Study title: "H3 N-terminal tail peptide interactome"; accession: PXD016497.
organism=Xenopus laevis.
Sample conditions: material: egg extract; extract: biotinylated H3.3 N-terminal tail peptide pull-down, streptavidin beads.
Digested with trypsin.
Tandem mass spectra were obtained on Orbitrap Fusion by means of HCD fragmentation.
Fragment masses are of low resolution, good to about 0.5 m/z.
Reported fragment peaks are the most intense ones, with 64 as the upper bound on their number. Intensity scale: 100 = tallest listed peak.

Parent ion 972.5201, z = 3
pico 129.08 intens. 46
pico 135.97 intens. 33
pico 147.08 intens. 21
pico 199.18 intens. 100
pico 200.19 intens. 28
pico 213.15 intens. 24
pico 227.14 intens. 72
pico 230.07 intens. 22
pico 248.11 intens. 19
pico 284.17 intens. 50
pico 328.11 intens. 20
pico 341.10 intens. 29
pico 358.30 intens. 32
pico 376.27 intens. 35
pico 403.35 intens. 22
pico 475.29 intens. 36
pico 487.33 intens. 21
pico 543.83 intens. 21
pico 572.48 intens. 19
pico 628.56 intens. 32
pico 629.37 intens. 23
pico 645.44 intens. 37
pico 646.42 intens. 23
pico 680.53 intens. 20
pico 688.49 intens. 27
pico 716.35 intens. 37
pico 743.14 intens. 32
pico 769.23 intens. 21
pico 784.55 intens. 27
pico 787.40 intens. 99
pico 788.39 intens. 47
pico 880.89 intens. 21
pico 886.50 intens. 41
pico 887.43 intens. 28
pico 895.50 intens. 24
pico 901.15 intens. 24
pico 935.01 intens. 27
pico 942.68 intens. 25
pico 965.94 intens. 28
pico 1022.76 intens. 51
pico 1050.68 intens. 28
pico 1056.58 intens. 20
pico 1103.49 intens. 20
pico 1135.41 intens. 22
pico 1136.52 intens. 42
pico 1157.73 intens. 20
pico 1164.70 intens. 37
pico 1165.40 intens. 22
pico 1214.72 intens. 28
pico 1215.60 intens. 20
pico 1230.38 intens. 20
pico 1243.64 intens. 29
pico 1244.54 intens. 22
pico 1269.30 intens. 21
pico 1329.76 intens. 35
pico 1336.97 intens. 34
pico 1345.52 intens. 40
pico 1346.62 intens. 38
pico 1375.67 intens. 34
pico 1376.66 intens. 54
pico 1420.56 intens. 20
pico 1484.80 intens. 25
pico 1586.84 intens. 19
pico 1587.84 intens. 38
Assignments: 147.08 is y1, 248.11 is y2, 376.27 is y3, 475.29 is y4, 645.44 is y6, 716.35 is y7, 787.40 is y8, 886.50 is y9, 1375.67 is y13, 688.49 is y13 2+, 1586.84 is y15, 901.15 is y17 2+, 1022.76 is y19 2+, 1243.64 is y24 2+, 1345.52 is y26 2+, 935.01 is y27 3+, 227.14 is b2, 284.17 is b3, 1329.76 is b13, 1136.52 is b22 2+, 1164.70 is b23 2+, 129.08 is y1-H2O, 230.07 is y2-H2O, 199.18 is a2, 1214.72 is b12 or y23 2+, 135.97 is immonium Y, 788.39 is y8 isotope, 887.43 is y9 isotope
Best candidate: LLGFGSALLDKVDPNPDNYVAAGIVQTK (confident)
Modifications: none
Formula: C132H211N33O41
Calculated mass: 2914.5440 Da
Matched intensity: 55%
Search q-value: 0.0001
Protein match: AP-2 complex subunit alpha (ap2a1.L, A0A1L8FNQ2)
Residues: 887-914